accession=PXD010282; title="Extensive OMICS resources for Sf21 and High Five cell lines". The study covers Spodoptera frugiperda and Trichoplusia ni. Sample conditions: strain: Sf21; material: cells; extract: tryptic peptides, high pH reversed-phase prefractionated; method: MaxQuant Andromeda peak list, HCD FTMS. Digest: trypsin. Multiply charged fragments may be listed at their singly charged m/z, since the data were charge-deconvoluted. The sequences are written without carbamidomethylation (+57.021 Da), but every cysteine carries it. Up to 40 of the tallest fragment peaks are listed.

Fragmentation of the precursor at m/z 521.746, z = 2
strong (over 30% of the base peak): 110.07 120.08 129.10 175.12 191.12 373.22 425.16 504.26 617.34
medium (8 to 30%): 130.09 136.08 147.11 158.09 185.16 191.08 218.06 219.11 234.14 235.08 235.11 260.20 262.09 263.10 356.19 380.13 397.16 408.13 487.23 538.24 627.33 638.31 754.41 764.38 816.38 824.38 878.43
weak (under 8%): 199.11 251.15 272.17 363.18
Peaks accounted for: 120.08 = imm. F | 191.12 = a2 | 129.10 = y1-H2O | 147.11 = y1 | 130.09 = y1-NH3 | 824.38 = y7 | 219.11 = b2 | 234.14 = y2 | 638.31 = y5 | 363.18 = y3
Candidate: AFADFQESK (99%)
PTMs: none; Explained intensity: 28%; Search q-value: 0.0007; Neutral mass: 1041.477 Da